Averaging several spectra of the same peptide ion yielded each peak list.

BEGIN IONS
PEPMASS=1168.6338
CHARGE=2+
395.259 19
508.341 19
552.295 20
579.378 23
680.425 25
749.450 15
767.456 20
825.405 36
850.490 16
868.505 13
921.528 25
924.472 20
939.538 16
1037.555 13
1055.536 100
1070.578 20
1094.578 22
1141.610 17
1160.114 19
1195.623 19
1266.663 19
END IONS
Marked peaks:
552.295: y4
825.405: y6
924.472: y7
1037.555: y8
1094.578: y9
1195.623: y10
1266.663: y11
1055.536: y20 2+
395.259: b4
508.341: b5
579.378: b6
680.425: b7
767.456: b8
868.505: b9
939.538: b10
1070.578: b11
1141.610: b12
749.450: b8-H2O
850.490: b9-H2O
921.528: b10-H2O
1160.114: parent-NH3 2+
Plausible peptides: {"IIPAIATSTAMATGLVC[Carbamidomethyl]LELYK": "very strong"}
Mods: carbamidomethylation on C17; Chemical formula: C105H178N24O31S2; Cleavages seen: 15 of 21; Order taken from the database: P3-A4, C17-L18, E19-K22

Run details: The sample under study is from Zea mays. Fragmentation type: CID.